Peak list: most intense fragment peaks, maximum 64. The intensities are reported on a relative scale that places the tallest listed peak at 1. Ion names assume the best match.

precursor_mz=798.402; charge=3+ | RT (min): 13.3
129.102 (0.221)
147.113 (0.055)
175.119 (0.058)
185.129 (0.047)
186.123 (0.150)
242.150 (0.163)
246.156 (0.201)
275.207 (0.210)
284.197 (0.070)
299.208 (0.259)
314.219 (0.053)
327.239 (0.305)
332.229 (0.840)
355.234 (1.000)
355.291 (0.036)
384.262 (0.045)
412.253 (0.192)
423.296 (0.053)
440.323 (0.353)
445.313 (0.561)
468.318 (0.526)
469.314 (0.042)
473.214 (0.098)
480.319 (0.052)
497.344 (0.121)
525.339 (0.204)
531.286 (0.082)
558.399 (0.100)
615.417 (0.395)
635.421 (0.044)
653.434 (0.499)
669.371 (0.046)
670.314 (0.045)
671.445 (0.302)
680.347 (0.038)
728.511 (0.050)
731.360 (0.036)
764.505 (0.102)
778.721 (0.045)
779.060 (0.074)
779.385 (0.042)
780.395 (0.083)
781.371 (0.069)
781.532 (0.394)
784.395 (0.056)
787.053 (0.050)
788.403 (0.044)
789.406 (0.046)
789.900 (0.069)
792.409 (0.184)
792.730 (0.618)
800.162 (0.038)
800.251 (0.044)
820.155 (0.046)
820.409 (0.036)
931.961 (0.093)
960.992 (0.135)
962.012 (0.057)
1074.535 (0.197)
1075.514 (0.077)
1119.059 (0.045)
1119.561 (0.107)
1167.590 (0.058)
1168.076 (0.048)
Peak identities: y1 +R (175.119); y2 +A (246.156); y5 +GVE (531.286); y7 +AE (731.360); y18²⁺ (960.992); y22²⁺ (1119.059); b5 (473.214); b18²⁺ (931.961); b21²⁺ +GVE (1074.535); precursor-H2O³⁺ (792.409); precursor-NH3³⁺ (792.730); y22²⁺ 13C (1119.561)
Possible peptides:
1. RGSGDRYGQNSSGKLVAEGVEAR, 90%
Modifications: none
Formula: C97H161N35O36
Share of listed intensity explained: 18%
Species: Akkermansia muciniphila
Stretches of unproven order: G2-D5, R6-V16, A17-E18, G19-E21

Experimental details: Sample from Akkermansia muciniphila ATCC BAA-835. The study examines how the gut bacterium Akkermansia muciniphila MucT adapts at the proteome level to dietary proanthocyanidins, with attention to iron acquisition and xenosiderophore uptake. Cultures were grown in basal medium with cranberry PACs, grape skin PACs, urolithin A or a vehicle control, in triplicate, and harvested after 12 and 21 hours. Protein digestion was performed with trypsin. Setup: Orbitrap Exploris 480, HCD.